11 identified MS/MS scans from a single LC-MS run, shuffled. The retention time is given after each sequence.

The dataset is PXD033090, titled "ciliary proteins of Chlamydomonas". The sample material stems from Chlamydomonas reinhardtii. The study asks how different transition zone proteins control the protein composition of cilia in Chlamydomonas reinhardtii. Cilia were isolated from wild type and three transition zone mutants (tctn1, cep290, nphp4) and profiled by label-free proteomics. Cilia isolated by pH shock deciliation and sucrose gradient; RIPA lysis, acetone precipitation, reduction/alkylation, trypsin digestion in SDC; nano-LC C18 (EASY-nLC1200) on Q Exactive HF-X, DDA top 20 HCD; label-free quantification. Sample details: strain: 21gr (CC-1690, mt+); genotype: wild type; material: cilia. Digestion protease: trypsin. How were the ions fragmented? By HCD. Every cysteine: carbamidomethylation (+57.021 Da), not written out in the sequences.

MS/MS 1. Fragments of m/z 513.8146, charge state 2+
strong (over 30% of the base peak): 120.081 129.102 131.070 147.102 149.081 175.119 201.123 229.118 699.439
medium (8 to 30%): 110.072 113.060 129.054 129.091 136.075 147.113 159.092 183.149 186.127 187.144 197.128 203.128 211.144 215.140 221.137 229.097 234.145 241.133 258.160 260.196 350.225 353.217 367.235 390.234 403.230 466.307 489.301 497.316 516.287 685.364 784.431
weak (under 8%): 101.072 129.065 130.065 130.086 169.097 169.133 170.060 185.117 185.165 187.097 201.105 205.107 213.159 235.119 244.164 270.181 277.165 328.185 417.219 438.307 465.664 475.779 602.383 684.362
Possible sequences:
  DLVPLVGVSK [confident]
Peak labels: y_1 at 147.113 | y_2 at 234.145 | y_4 at 390.234 | y_5 at 489.301 | y_6 at 602.383 | y_7 at 699.439 | y_7++ at 350.225 | b_2 at 229.118 | b_3 at 328.185 | y_1-H2O at 129.102 | y_1-NH3 at 130.086 | a_2 at 201.123 | internal-LVG at 270.181 | internal-PLVG at 367.235
Retention time: 104.7 min

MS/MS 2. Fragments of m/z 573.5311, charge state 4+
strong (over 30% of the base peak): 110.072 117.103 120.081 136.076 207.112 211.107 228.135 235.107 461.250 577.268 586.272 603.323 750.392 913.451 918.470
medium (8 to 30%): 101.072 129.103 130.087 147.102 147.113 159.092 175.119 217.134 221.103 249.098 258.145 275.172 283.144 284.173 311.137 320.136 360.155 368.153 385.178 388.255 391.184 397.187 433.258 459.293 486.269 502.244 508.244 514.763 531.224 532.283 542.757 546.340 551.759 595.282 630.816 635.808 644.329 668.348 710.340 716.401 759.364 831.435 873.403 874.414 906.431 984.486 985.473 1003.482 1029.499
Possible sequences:
  [-17.0265]-QHAGPVHAPHSSVPFDGTTTHK [confident]
Peak labels: y_1 at 147.113 | y_2 at 284.173 | y_4 at 486.269 | y_6 at 644.329 | y_7 at 759.364 | y_8 at 906.431 | y_9 at 1003.482 | y_9++ at 502.244 | b_2 at 249.098 | b_3 at 320.136 | b_7 at 710.340 | b_8++ at 391.184 | b_10++ at 508.244 | b_11++ at 551.759 | b_12++ at 595.282 | b_12+++ at 397.187 | y_1-H2O at 129.103 | y_1-NH3 at 130.087 | y_9-H2O at 985.473 | b_11-H2O++ at 542.757 | b_12-H2O++ at 586.272 | b_13-H2O++ at 635.808 | a_2 at 221.103 | internal-PFD at 360.155 | imm Q at 101.072 | imm H at 110.072 | imm F at 120.081
Retention time: 38.6 min

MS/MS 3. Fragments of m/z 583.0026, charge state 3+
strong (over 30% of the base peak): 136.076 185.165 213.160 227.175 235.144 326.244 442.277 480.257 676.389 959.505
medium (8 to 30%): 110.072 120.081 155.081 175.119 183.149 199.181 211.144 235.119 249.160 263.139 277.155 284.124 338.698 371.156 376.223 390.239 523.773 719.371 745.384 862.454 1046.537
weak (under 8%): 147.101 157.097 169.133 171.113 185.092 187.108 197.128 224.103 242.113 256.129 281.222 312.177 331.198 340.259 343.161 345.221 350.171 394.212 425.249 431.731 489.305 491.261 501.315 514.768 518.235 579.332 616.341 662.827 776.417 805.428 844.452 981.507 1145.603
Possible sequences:
  VLLLYVSPGEPHPAVR [confident]
Peak labels: y_1 at 175.119 | y_3 at 345.221 | y_4 at 442.277 | y_5 at 579.332 | y_6 at 676.389 | y_6++ at 338.698 | y_7 at 805.428 | y_8 at 862.454 | y_8++ at 431.731 | y_9 at 959.505 | y_9++ at 480.257 | y_10 at 1046.537 | y_10++ at 523.773 | y_11 at 1145.603 | b_2 at 213.160 | b_3 at 326.244 | y_4-NH3 at 425.249 | y_7-H2O++ at 394.212 | y_10-H2O++ at 514.768 | a_2 at 185.165 | internal-PG at 155.081 | internal-SP-CO at 157.097 | internal-AV at 171.113 | internal-SP at 185.092 | internal-VS at 187.108 | internal-LL-CO at 199.181 | internal-SPG-H2O at 224.103 | internal-LL at 227.175 | internal-PH at 235.119 | internal-YV-CO at 235.144 | internal-SPG at 242.113 | internal-LY-CO at 249.160 | internal-YV at 263.139 | internal-LY at 277.155 | internal-PGE at 284.124 | internal-LLL at 340.259 | internal-YVS at 350.171 | internal-SPGE at 371.156 | internal-LYV at 376.223 | internal-LLY at 390.239 | internal-LLYV at 489.305 | internal-PGEPH at 518.235 | imm H at 110.072 | imm Y at 136.076
Retention time: 108.7 min

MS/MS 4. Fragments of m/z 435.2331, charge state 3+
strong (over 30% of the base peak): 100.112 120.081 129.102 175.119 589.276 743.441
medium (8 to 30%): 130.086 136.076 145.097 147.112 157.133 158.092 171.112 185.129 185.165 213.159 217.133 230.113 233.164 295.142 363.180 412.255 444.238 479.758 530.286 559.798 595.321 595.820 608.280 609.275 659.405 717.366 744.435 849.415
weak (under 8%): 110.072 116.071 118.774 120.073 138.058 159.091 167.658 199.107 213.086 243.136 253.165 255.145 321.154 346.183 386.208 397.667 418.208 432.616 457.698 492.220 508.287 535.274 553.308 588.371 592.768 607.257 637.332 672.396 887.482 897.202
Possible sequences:
  FPTAGLKPEGMR [confident]
Peak labels: y_1 at 175.119 | y_3 at 363.180 | y_4 at 492.220 | y_5 at 589.276 | y_5++ at 295.142 | y_6 at 717.366 | y_8 at 887.482 | y_8++ at 444.238 | y_9++ at 479.758 | y_10++ at 530.286 | y_11+++ at 386.208 | y_1-NH3 at 158.092 | a_2 at 217.133 | internal-TAG at 230.113 | imm F at 120.081
Retention time: 56.4 min

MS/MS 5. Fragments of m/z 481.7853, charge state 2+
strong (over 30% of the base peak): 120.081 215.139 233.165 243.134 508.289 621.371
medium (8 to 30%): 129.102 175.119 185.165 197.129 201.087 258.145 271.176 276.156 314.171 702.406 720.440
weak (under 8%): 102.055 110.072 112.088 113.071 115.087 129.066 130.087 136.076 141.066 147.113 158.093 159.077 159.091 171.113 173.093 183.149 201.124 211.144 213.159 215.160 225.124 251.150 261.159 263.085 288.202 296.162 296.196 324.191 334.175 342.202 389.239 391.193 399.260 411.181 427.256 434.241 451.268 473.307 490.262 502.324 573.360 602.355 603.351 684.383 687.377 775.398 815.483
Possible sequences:
  ELVIGYLR [fairly confident]
Peak labels: y_1 at 175.119 | y_2 at 288.202 | y_3 at 451.268 | y_4 at 508.289 | y_5 at 621.371 | y_6 at 720.440 | b_2 at 243.134 | b_3 at 342.202 | y_1-NH3 at 158.093 | y_2-NH3 at 271.176 | y_3-NH3 at 434.241 | b_2-H2O at 225.124 | b_3-H2O at 324.191 | a_1 at 102.055 | a_2 at 215.139 | internal-IG at 171.113 | internal-LV-CO at 185.165 | internal-LV at 213.159 | internal-IGY at 334.175 | imm R-NH3 at 112.088 | imm Y at 136.076
Retention time: 97.7 min

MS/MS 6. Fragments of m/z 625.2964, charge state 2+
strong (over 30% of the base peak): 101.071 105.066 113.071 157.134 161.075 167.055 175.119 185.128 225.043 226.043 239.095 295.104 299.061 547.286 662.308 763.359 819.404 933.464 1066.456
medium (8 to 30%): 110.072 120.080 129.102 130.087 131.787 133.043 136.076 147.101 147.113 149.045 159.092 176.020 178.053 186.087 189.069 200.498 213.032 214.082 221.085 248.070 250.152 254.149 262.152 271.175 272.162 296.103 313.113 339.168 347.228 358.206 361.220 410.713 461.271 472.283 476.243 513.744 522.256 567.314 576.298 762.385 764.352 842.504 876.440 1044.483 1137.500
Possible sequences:
  GMQGLTDADVSR [confident]
Peak labels: y_1 at 175.119 | y_2 at 262.152 | y_3 at 361.220 | y_4 at 476.243 | y_5 at 547.286 | y_6 at 662.308 | y_7 at 763.359 | y_8 at 876.440 | y_9 at 933.464 | b_2 at 189.069 | y_10-NH3 at 1044.483 | y_10-H2O++ at 522.256 | a_2 at 161.075 | imm Q at 101.071
Probable co-eluting peptide: LASCGWDNTVK, 2+, precursor 625.80. Ions: y_1 at 147.113 | b_2 at 185.128 | b_3 at 272.162 | y_3 at 347.228 | y_4 at 461.271 | y_5 at 576.298 | y_7 at 819.404 | y_9 at 1066.456 | y_10 at 1137.500
Retention time: 34.3 min

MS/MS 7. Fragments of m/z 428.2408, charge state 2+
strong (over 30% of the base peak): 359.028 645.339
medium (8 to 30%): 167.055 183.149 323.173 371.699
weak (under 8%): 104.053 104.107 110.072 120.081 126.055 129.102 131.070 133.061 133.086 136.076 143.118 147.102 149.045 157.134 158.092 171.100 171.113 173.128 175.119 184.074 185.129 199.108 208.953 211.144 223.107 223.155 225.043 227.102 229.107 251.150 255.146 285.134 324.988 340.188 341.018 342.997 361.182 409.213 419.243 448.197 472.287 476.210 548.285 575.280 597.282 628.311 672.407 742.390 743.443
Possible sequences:
  IPPEIMR [confident]
Peak labels: y_1 at 175.119 | y_3 at 419.243 | y_4 at 548.285 | y_5 at 645.339 | y_5++ at 323.173 | y_6 at 742.390 | y_6++ at 371.699 | b_2 at 211.144 | y_1-NH3 at 158.092 | y_5-NH3 at 628.311 | a_2 at 183.149 | internal-PEI at 340.188 | imm M at 104.053
Retention time: 36.3 min

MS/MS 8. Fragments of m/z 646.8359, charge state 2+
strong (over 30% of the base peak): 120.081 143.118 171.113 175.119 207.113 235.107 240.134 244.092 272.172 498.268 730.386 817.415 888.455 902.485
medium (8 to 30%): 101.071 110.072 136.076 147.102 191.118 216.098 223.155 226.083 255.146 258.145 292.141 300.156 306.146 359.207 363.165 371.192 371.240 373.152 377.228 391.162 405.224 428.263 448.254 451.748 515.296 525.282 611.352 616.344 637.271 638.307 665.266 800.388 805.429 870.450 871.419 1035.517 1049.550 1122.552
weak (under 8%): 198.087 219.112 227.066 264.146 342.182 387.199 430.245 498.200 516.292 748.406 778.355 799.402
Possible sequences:
  GLSFASNTSGPVR [confident]
Peak labels: y_1 at 175.119 | y_3 at 371.240 | y_4 at 428.263 | y_5 at 515.296 | y_6 at 616.344 | y_7 at 730.386 | y_8 at 817.415 | y_9 at 888.455 | y_10 at 1035.517 | y_11 at 1122.552 | b_2 at 171.113 | b_3 at 258.145 | y_5-NH3 at 498.268 | y_8-H2O at 799.402 | y_8-NH3 at 800.388 | y_9-H2O at 870.450 | y_9-NH3 at 871.419 | b_3-H2O at 240.134 | b_4-H2O at 387.199 | a_2 at 143.118 | internal-FA-CO at 191.118 | internal-NT-H2O at 198.087 | internal-SF-CO at 207.113 | internal-NT at 216.098 | internal-FA at 219.112 | internal-SF at 235.107 | internal-SFA at 306.146 | imm F at 120.081
Probable co-eluting peptide: QDFPGHIPEPR, 2+, precursor 646.82. Ions: b_2 at 244.092 | y_2 at 272.172 | b_3 at 391.162 | y_5 at 611.352 | y_6 at 748.406 | y_7 at 805.429 | y_8 at 902.485 | y_9 at 1049.550
Retention time: 55.9 min

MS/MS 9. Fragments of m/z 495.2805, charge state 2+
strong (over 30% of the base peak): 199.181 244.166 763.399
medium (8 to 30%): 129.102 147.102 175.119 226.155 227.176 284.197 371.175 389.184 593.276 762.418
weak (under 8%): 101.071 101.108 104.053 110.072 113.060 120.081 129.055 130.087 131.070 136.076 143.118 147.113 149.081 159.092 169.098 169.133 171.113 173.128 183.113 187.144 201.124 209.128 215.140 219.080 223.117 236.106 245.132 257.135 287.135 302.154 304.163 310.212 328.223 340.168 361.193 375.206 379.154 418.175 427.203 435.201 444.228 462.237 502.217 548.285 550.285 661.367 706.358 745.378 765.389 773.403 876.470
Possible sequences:
  LLGIMSMPK [confident]
Peak labels: y_1 at 147.113 | y_2 at 244.166 | y_3 at 375.206 | y_4 at 462.237 | y_5 at 593.276 | y_6 at 706.358 | y_8 at 876.470 | b_2 at 227.176 | b_3 at 284.197 | y_1-H2O at 129.102 | y_1-NH3 at 130.087 | y_2-H2O at 226.155 | y_4-H2O at 444.228 | y_7-H2O at 745.378 | a_2 at 199.181 | internal-LG-CO at 143.118 | internal-LG at 171.113 | internal-MS at 219.080 | internal-IM at 245.132 | internal-GIM at 302.154 | internal-GIMS at 389.184 | imm K at 101.108 | imm M at 104.053
Probable co-eluting peptide: LITLLMER, 2+, precursor 494.80. Ions: y_1 at 175.119 | y_2 at 304.163 | b_3 at 328.223 | y_3 at 435.201 | y_4 at 548.285 | y_5 at 661.367 | y_6 at 762.418
Retention time: 106.4 min

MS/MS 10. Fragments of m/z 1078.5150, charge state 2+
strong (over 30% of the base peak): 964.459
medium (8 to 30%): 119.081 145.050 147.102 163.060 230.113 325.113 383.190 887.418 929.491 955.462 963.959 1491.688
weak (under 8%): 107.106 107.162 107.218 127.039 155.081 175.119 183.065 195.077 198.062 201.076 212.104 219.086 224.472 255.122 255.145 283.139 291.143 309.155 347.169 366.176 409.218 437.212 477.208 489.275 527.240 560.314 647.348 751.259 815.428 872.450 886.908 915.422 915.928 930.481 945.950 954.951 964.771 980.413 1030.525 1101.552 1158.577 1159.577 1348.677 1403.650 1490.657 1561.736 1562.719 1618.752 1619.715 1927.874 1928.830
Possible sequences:
  TQPGPGGASGGMGATGGPASAGGSLR [confident]
Peak labels: y_1 at 175.119 | y_5 at 489.275 | y_6 at 560.314 | y_7 at 647.348 | y_9 at 815.428 | y_10 at 872.450 | y_11 at 929.491 | y_12 at 1030.525 | y_13 at 1101.552 | y_14 at 1158.577 | y_17 at 1403.650 | y_19 at 1561.736 | y_20 at 1618.752 | y_22++ at 886.908 | y_23++ at 915.422 | y_24++ at 963.959 | b_2 at 230.113 | y_24-H2O++ at 954.951 | y_24-NH3++ at 955.462 | b_2-H2O at 212.104 | b_3-H2O at 309.155 | b_4-H2O at 366.176 | b_12-H2O at 980.413 | b_19-H2O at 1491.688 | internal-QPG at 283.139 | internal-PGPGGA at 437.212 | y_23++ 13C at 915.928 | y_14 13C at 1159.577
Retention time: 52.1 min

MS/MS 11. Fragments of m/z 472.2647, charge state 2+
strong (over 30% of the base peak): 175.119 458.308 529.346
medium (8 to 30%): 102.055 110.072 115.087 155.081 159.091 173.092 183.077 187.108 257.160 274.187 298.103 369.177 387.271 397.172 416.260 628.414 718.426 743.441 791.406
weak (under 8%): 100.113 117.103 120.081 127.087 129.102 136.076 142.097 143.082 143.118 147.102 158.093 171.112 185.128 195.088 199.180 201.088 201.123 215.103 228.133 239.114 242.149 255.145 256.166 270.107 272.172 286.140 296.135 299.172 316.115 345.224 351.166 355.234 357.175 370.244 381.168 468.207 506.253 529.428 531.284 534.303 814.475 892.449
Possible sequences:
  EADVAALVR [confident]
Peak labels: y_1 at 175.119 | y_2 at 274.187 | y_3 at 387.271 | y_4 at 458.308 | y_5 at 529.346 | y_6 at 628.414 | y_7 at 743.441 | y_8 at 814.475 | b_2 at 201.088 | b_3 at 316.115 | y_1-NH3 at 158.093 | y_2-NH3 at 257.160 | y_3-NH3 at 370.244 | b_2-H2O at 183.077 | b_3-H2O at 298.103 | b_4-H2O at 397.172 | b_5-H2O at 468.207 | a_1 at 102.055 | a_2 at 173.092 | internal-AA-CO at 115.087 | internal-AA at 143.082 | internal-VA-CO at 143.118 | internal-VA at 171.112 | internal-AL at 185.128 | internal-DV-CO at 187.108 | internal-DV at 215.103 | internal-VAA at 242.149 | internal-AAL at 256.166 | internal-ADV at 286.140 | internal-VAAL at 355.234 | internal-ADVA at 357.175
Retention time: 49.3 min